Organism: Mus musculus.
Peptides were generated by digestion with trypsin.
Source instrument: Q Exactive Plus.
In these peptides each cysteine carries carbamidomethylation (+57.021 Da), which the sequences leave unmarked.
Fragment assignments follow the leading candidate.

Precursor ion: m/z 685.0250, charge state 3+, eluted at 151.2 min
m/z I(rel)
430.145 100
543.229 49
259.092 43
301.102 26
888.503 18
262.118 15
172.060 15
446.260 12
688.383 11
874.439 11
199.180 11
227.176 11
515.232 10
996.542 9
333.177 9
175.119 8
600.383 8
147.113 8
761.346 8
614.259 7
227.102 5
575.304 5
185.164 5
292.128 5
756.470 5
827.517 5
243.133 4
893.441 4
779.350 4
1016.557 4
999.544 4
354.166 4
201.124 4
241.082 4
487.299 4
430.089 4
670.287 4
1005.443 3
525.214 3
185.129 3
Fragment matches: 147.113 -> y1, 243.133 -> b4-H2O++, 333.177 -> y3, 446.260 -> y4, 575.304 -> y5, 688.383 -> y6, 761.346 -> b6, 874.439 -> b7, 888.503 -> y8, 999.544 -> y9-NH3, 1016.557 -> y9
Possible peptides:
* M[+15.9949]KQVEELYQSLLELGEK: 0.99
Modified residues: oxidation on M1
Chemical formula: C90H149N21O31S
Precursor error: +4.0 ppm
Matched intensity: 20%
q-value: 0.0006
From protein: Spectrin alpha chain, non-erythrocytic 1 (Sptan1, P16546)
Protein positions: 1066-1082
Protein's organism: Mus musculus